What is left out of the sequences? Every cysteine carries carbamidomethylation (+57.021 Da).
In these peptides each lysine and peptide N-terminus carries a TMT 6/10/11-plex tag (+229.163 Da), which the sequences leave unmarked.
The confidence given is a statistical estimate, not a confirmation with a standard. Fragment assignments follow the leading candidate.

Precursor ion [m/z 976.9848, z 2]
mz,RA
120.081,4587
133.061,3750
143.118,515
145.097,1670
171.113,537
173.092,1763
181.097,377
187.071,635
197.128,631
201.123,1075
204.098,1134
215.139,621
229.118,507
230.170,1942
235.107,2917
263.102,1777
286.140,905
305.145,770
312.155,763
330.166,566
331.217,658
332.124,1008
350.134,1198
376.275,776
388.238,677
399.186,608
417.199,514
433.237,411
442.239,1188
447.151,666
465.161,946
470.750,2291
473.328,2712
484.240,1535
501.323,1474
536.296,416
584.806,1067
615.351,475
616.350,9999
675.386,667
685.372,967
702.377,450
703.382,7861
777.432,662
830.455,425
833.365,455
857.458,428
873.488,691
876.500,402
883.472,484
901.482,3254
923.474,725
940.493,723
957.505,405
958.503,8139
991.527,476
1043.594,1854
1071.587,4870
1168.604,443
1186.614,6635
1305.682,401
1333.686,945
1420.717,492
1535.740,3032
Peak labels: 616.350 b4 | 958.503 b8 | 703.382 b5 | 1186.614 b10 | 1071.587 b9 | 120.081 immonium F | 133.061 y1 | 901.482 b7 | 1535.740 b13 | 235.107 int FS | 473.328 a3 | 230.170 intact tag | 1043.594 a9 | 263.102 int DF | 173.092 int TA | 145.097 int TA-CO | 484.240 int PTGID | 501.323 b3 | 350.134 int DFS | 204.098 y2 | 201.123 int LD-CO | 332.124 int DFS-H2O | 685.372 b5-H2O | 465.161 int DFSD | 1333.686 b11 | 286.140 int GLD | 305.145 y3 | 312.155 int DIT-H2O | 940.493 b8-H2O | 873.488 a7 | 388.238 b2 | 675.386 a5 | 331.217 b1 | 187.071 y2-NH3 | 197.128 int IT-H2O | 215.139 int IT | 330.166 int DIT | 171.113 int GL | 143.118 int GL-CO | 417.199 int SDIT | 229.118 int LD | 1420.717 b12 | 883.472 b7-H2O | 1168.604 b10-H2O | 1305.682 a11
Matches:
1) TGLDSPTGIDFSDITAN [near certain]
Molecular formula: C81[13C]4H134N19[15N]O32; Calculated monoisotopic mass: 1951.9578 Da; Error: -1.4 ppm; Matched intensity: 88%; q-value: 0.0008; From protein: Fibronectin (FN1, P02751); Species: Homo sapiens; Specificity: one end was not made by the enzyme

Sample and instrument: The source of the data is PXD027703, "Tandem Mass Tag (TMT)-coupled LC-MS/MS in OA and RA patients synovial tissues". This sample is of Homo sapiens origin. Sample details: run type: fraction series; material: synovial tissue; mixed groups: rheumatoid arthritis pools and osteoarthritis pools; extract: high pH reversed-phase peptide fraction. Proteins were proteolysed with trypsin. Spectra were recorded on Q Exactive using HCD fragmentation.